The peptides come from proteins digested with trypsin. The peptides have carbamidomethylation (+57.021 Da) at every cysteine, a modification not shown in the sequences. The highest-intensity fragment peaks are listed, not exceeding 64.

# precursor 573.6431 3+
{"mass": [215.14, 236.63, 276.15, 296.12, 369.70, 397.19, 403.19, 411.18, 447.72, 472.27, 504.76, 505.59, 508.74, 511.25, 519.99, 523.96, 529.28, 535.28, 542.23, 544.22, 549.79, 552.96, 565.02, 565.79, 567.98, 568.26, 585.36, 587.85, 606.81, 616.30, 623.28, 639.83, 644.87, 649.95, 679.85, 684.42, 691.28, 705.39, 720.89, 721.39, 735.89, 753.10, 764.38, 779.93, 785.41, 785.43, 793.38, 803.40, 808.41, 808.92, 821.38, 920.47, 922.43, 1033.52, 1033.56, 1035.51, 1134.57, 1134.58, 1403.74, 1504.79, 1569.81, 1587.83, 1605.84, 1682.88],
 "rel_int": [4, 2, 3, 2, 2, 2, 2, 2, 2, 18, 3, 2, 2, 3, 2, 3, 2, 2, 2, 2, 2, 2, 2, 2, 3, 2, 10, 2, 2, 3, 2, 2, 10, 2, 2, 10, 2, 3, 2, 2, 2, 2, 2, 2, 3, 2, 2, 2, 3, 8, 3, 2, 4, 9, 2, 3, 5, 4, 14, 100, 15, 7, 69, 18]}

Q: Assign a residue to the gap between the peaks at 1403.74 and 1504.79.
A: The gap is 101.05, which matches threonine (T), residue mass 101.05.

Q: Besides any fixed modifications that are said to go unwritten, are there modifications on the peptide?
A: No, none to report.

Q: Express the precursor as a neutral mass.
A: 1717.907 Da, calculated as (m/z − 1.00728) × 3.

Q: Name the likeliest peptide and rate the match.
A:
#1 LTTDDRYGIVLPVEK	near certain, 99%

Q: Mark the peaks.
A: 1504.79 y(13), 1605.84 y(14), 472.27 y(4), 1403.74 y(12), 684.42 y(6), 585.36 y(5), 644.87 y(11)++, 1587.83 y(14)-H2O, 1134.58 b(10), 215.14 b(2), 922.43 b(8), 567.98 parent-NH3+++, 1035.51 b(9), 276.15 y(2)

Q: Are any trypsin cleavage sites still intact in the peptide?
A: 1 missed: after R6.